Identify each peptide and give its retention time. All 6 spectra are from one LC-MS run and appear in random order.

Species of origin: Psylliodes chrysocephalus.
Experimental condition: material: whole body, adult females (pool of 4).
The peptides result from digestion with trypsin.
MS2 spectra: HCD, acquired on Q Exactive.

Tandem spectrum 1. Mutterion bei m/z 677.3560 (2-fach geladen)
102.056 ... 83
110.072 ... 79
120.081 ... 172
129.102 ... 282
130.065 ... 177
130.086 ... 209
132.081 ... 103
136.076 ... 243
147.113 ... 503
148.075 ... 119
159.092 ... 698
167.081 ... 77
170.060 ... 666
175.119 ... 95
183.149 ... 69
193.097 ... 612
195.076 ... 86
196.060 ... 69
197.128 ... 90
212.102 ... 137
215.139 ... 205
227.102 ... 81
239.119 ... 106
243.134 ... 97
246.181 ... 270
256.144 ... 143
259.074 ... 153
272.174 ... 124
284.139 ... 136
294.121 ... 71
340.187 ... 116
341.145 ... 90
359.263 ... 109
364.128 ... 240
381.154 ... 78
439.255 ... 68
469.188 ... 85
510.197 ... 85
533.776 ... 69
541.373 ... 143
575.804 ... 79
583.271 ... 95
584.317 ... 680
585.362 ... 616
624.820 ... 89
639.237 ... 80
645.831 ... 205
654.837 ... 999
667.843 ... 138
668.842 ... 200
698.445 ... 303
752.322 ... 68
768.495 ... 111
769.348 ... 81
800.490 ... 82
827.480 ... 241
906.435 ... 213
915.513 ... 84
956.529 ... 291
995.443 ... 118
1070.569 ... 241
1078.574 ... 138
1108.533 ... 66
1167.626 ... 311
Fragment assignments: [(102.056, "imm. E"), (129.102, "y1-H2O"), (130.086, "y1-NH3"), (147.113, "y1"), (159.092, "imm. W"), (212.102, "int PN"), (215.139, "int EL-CO"), (227.102, "int PE"), (243.134, "int EL"), (246.181, "y2"), (256.144, "a2"), (284.139, "b2"), (340.187, "int ELP"), (341.145, "int PNE"), (359.263, "y3"), (381.154, "b3-NH3"), (439.255, "int PEIV"), (510.197, "b4-NH3"), (575.804, "y10-NH3++"), (583.271, "int PNEEL"), (584.317, "y10++"), (585.362, "y5"), (639.237, "b5-NH3"), (668.842, "parent-NH3++"), (698.445, "y6"), (752.322, "b6-NH3"), (769.348, "b6"), (827.480, "y7"), (956.529, "y8"), (995.443, "b8"), (1070.569, "y9"), (1108.533, "b9"), (1167.626, "y10")]
Call: WPNEELPEIVK
Match confidence: 99%
Elution time: 53.2 minutes

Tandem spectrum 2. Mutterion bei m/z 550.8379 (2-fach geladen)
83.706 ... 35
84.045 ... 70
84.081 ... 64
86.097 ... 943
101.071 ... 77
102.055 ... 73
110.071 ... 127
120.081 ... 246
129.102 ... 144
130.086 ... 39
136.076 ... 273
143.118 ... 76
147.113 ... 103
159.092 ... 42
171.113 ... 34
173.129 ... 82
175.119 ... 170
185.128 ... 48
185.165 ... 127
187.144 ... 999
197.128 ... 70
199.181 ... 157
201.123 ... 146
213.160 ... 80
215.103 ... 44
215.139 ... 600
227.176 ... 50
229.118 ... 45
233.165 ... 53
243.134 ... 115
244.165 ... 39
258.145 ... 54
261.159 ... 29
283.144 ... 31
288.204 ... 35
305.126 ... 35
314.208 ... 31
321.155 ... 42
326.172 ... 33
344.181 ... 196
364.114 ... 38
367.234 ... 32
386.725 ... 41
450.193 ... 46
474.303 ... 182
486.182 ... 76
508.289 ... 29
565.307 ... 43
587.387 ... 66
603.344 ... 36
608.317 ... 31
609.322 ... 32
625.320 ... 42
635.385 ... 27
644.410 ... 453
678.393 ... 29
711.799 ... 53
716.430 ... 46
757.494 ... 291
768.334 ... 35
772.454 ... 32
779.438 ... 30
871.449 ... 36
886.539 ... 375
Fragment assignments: [(84.045, "imm. E-H2O"), (86.097, "imm. L/I"), (102.055, "imm. E"), (143.118, "int LG-CO"), (171.113, "int LG"), (173.129, "int IS-CO"), (175.119, "y1"), (185.165, "int VL-CO"), (187.144, "a2"), (197.128, "b2-H2O"), (201.123, "int IS"), (213.160, "int VL"), (215.139, "b2"), (243.134, "int LE"), (258.145, "int GIS"), (288.204, "y2"), (326.172, "b3-H2O"), (344.181, "b3"), (474.303, "y4"), (587.387, "y5"), (644.410, "y6"), (757.494, "y7"), (886.539, "y8")]
Call: TLELGISVLR
Match confidence: 99%
Elution time: 56.9 minutes

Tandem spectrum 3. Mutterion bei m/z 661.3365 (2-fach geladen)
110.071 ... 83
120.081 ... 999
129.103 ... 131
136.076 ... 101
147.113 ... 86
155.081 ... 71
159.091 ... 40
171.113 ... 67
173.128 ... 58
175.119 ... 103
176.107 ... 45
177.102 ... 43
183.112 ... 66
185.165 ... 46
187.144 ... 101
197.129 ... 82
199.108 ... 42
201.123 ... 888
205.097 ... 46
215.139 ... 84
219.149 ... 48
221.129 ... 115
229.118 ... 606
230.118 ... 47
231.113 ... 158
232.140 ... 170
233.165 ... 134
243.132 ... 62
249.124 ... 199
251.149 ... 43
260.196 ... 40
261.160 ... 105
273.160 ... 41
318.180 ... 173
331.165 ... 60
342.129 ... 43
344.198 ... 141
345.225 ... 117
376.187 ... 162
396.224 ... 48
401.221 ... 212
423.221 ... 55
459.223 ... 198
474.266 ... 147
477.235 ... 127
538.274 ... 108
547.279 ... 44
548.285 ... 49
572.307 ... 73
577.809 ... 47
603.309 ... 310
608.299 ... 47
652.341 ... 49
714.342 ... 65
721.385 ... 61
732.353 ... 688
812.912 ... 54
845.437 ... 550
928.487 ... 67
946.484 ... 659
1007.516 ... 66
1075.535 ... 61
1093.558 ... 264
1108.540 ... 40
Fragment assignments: [(120.081, "imm. F"), (171.113, "int IG"), (175.119, "y1"), (187.144, "int TL-CO"), (197.129, "int TL-H2O"), (201.123, "a2"), (215.139, "int TL"), (221.129, "int FT-CO"), (229.118, "b2"), (231.113, "int FT-H2O"), (232.140, "y2"), (233.165, "int LF-CO"), (243.132, "int LE"), (249.124, "int FT"), (261.160, "int LF"), (345.225, "y3"), (376.187, "b3"), (423.221, "y7++"), (459.223, "b4-H2O"), (474.266, "y4"), (477.235, "b4"), (538.274, "y9-H2O++"), (547.279, "y9++"), (572.307, "b5-H2O"), (603.309, "y5"), (714.342, "y6-H2O"), (732.353, "y6"), (845.437, "y7"), (946.484, "y8"), (1075.535, "y9-H2O"), (1093.558, "y9")]
Call: DLFTLEEEIGR
Match confidence: 99%
Elution time: 71.7 minutes

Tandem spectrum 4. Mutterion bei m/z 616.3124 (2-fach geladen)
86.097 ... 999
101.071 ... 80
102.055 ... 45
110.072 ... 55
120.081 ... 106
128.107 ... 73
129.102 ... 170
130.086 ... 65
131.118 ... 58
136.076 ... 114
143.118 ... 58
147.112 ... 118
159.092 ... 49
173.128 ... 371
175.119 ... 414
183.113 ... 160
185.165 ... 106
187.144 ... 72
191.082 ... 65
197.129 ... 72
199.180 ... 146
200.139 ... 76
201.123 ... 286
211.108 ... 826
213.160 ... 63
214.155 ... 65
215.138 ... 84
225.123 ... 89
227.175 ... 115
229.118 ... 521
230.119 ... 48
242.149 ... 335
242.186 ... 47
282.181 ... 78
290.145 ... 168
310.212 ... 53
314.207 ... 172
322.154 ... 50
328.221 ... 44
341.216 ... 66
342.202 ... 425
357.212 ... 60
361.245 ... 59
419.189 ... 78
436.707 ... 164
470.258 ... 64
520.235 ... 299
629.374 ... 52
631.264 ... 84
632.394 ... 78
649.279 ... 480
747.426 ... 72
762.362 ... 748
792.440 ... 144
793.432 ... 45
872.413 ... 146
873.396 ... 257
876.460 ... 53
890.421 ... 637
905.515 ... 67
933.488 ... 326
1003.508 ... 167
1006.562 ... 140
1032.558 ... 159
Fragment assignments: [(86.097, "imm. L/I"), (101.071, "imm. Q"), (102.055, "a1"), (175.119, "y1"), (185.165, "int VI-CO"), (201.123, "a2"), (211.108, "b2-H2O"), (213.160, "int VI"), (214.155, "int IQ-CO"), (229.118, "b2"), (230.119, "b2 isotope"), (242.149, "int IQ"), (290.145, "y2"), (314.207, "a3"), (341.216, "int VIQ"), (342.202, "b3"), (419.189, "y3"), (436.707, "y7-H2O++"), (470.258, "b4"), (520.235, "y4"), (631.264, "y5-H2O"), (649.279, "y5"), (762.362, "y6"), (872.413, "y7-H2O"), (873.396, "y7-NH3"), (890.421, "y7"), (1003.508, "y8")]
Call: [+42.0106]-SVIQLETEDR
Match confidence: 99%
Elution time: 55.6 minutes

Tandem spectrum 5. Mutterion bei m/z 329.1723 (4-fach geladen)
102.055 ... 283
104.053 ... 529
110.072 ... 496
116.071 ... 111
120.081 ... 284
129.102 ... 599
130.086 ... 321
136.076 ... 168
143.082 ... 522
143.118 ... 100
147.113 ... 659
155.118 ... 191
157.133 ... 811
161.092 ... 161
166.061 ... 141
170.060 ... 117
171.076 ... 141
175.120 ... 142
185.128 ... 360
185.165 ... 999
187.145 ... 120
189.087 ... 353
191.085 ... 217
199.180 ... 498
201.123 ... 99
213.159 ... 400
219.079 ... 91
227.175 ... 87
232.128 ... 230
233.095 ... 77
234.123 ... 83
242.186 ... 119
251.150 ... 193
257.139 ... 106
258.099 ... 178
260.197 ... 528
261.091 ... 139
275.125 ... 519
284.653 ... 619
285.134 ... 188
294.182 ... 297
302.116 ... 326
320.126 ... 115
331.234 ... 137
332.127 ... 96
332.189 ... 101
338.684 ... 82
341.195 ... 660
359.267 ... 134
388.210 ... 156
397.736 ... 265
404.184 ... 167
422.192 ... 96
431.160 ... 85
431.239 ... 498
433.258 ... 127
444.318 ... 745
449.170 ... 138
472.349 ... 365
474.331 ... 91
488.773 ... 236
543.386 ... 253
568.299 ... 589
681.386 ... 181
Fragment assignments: [(102.055, "imm. E"), (104.053, "imm. M"), (110.072, "imm. H"), (120.081, "imm. F"), (129.102, "y1-H2O"), (130.086, "y1-NH3"), (147.113, "y1"), (157.133, "int AL-CO"), (161.092, "a2"), (171.076, "b2-H2O"), (185.128, "int AL"), (189.087, "b2"), (191.085, "int SM-CO"), (199.180, "int LI-CO"), (219.079, "int SM"), (227.175, "int LI"), (233.095, "int ME-CO"), (251.150, "int IH"), (257.139, "int HF-CO"), (261.091, "int ME"), (275.125, "int HH"), (284.653, "y4++"), (285.134, "int HF"), (294.182, "y2"), (302.116, "b3-H2O"), (320.126, "b3"), (332.127, "int MEA"), (332.189, "y8+++"), (341.195, "y5++"), (388.210, "int IHH"), (397.736, "y6++"), (422.192, "int HHF"), (431.160, "b4-H2O"), (431.239, "y3"), (433.258, "y7++"), (449.170, "b4"), (488.773, "y8-H2O++"), (568.299, "y4"), (681.386, "y5")]
Call: TSMEALIHHFK
Match confidence: 99%
Elution time: 30.8 minutes

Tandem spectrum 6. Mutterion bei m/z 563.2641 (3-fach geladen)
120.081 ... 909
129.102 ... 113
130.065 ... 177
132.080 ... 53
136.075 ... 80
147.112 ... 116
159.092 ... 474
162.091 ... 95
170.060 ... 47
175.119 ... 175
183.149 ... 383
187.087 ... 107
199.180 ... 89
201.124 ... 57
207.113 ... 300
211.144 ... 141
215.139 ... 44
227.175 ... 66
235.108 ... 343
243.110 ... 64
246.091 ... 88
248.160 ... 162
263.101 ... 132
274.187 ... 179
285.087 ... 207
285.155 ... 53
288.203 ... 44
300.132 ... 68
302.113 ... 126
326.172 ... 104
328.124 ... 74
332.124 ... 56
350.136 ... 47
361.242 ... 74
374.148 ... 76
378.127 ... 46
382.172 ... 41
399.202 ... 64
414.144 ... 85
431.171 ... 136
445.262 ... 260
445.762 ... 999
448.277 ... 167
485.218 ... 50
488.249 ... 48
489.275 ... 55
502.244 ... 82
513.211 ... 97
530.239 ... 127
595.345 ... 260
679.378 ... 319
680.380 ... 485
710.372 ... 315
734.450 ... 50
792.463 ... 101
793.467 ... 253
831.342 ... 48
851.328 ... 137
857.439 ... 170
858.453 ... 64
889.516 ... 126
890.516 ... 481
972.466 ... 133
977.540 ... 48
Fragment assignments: [(120.081, "imm. F"), (129.102, "y1-H2O"), (147.112, "y1"), (159.092, "imm. W"), (246.091, "b2"), (248.160, "y2"), (285.155, "int QGV"), (300.132, "int NQG"), (332.124, "int DFS-H2O"), (350.136, "int DFS"), (361.242, "y3"), (374.148, "b3"), (378.127, "int DFD"), (414.144, "b4-NH3"), (431.171, "b4"), (448.277, "y4"), (502.244, "a5"), (513.211, "b5-NH3"), (530.239, "b5"), (595.345, "y5"), (710.372, "y6"), (831.342, "b7"), (857.439, "y7"), (972.466, "y8")]
Call: MNQGVWDFDFSLTK
Match confidence: 99%
Elution time: 73.5 minutes